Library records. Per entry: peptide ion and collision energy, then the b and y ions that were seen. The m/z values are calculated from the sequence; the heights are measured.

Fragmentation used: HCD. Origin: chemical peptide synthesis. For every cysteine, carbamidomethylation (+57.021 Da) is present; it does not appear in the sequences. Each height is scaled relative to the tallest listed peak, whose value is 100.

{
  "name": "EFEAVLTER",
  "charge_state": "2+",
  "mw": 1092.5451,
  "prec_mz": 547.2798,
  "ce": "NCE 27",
  "mz": [518.293,405.209,617.362,688.399,817.441,277.118,304.162,406.161,175.119,477.198,576.266,309.184,482.759,259.650,964.510,409.224,344.703,790.398],
  "intensity": [100.0,43.0,42.2,37.8,29.3,17.4,8.2,7.3,6.8,5.3,2.2,1.7,1.7,1.1,0.9,0.9,0.7,0.1],
  "assignment": ["y4","y3","y5","y6","y7","b2","y2","b3","y1","b4","b5","y5++","y8++","y4++","y8","y7++","y6++","b7"]
}

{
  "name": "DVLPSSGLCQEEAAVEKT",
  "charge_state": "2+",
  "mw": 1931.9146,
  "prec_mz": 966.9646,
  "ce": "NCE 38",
  "mz": [215.103,248.160,377.203,547.309,618.346,476.271,328.187,1164.520,747.388,876.431,803.375,1004.490,425.239,656.325,1277.604,639.306,582.764,120.066,1334.626],
  "intensity": [100.0,42.1,17.9,11.2,10.7,10.6,7.5,7.3,5.9,5.3,2.9,2.8,1.5,1.2,1.1,1.0,1.0,0.9,0.8],
  "assignment": ["b2","y2","y3","y5","y6","y4","b3","y10","y7","y8","y15++","y9","b4","b7","y11","y11++","y10++","y1","y12"]
}

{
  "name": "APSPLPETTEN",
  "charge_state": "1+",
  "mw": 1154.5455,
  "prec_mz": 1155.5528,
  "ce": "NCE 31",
  "mz": [690.294,900.431,466.266,692.361,464.199,987.463,1023.499,353.182,256.129,793.409,1084.516,803.378,894.457,169.097,262.103,363.151,593.241,563.319],
  "intensity": [100.0,26.4,19.0,11.1,7.8,6.9,6.9,6.6,5.5,5.1,4.6,3.9,3.6,3.5,2.4,2.1,1.6,1.2],
  "assignment": ["y6","y8","b5","b7","y4","y9","b10","b4","b3","b8","y10","y7","b9","b2","y2","y3","y5","b6"]
}

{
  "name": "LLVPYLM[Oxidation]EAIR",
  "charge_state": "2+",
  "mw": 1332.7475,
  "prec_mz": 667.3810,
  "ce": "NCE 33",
  "mz": [227.175,504.763,1008.518,748.402,911.466,554.297,635.318,175.119,326.244,1107.587,488.283,359.240,456.236,288.203,374.705,1220.671,423.297],
  "intensity": [100.0,84.7,65.8,18.0,13.1,10.7,9.4,6.6,6.0,6.0,4.1,3.5,2.4,1.7,1.3,0.5,0.3],
  "assignment": ["b2","y8++","y8","y6","y7","y9++","y5","y1","b3","y9","y4","y3","y7++","y2","y6++","y10","b4"]
}

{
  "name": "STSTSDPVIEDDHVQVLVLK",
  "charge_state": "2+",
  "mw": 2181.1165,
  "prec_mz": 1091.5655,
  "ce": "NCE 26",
  "mz": [802.456,1603.905,1294.700,1407.784,579.226,260.197,997.526,859.970,775.347,359.265,472.349,954.010,903.486,699.476,1165.658,888.431,1718.932,961.971,1050.631,1823.866,912.437,1018.513,1922.934,704.396,571.418,1483.655,935.604,1506.853,189.087,806.360,1384.586,1805.964,377.167,276.119,147.113],
  "intensity": [100.0,37.4,29.7,22.3,18.2,13.6,12.4,11.3,11.2,11.0,10.4,10.3,10.2,9.7,9.0,8.9,7.4,7.1,6.5,6.2,5.4,5.4,5.2,4.9,4.6,4.1,3.8,3.4,3.4,3.4,3.1,3.0,2.8,2.6,2.6],
  "assignment": ["y14++","y14","y11","y12","b6","y2","y18++","y15++","b8","y3","y4","y17++","y16++","y6","y10","b9","y15","b18++","y9","b17","b17++","b19++","b18","y12++","y5","b14","y8","y13","b2","b15++","b13","y16","b4","b3","y1"]
}